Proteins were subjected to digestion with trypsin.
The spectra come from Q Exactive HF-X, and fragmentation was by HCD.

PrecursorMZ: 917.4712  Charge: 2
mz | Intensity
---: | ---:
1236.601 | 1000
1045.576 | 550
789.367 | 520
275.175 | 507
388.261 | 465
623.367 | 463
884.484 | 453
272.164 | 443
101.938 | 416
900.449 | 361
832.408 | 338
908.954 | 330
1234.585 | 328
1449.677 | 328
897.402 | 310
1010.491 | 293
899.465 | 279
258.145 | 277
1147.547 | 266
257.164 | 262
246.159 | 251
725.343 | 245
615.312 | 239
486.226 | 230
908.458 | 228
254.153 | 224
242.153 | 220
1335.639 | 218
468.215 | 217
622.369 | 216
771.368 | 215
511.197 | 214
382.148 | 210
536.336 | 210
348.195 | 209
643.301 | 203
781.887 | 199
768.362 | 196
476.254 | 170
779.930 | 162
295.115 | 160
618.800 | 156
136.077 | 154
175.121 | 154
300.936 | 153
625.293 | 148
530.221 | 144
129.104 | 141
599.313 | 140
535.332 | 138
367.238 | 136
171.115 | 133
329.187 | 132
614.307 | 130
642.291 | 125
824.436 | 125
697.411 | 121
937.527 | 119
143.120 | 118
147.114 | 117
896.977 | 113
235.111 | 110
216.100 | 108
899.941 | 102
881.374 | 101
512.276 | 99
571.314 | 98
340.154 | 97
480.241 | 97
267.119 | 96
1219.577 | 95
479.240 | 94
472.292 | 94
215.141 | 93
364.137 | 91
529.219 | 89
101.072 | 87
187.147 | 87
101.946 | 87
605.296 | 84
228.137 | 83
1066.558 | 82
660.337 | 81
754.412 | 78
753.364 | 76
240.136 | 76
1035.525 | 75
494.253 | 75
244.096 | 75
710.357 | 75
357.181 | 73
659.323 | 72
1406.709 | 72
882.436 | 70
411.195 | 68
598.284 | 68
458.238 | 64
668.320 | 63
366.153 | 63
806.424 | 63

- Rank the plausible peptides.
  GITINTSHIEYETEAR (prob. 90%)

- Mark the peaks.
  {"y1": 175.121, "y2": 246.159, "y4": 476.254, "y5": 605.296, "y6": 768.362, "y7": 897.402, "y8": 1010.491, "y9": 1147.547, "y10": 1234.585, "y11": 1335.639, "y11²⁺": 668.320, "y12": 1449.677, "y12²⁺": 725.343, "y13²⁺": 781.887, "y14²⁺": 832.408, "b2": 171.115, "b3": 272.164, "b8": 824.436, "b9": 937.527, "b10": 1066.558, "y4-H2O": 458.238, "b3-H2O": 254.153, "b4-H2O": 367.238, "b8-H2O": 806.424, "a2": 143.120, "prec-H2O²⁺": 908.458, "prec-NH3²⁺": 908.954, "internal TIN": 329.187, "Imm-Y": 136.077}

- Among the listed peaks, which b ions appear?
  b2, b3, b8, b9 and b10.

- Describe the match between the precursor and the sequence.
  The error is +20.4 ppm, given a calculated m/z of 917.4525.

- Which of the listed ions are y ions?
  y1, y2, y4, y5, y6, y7, y8, y9, y10, y11, y12, y13 and y14.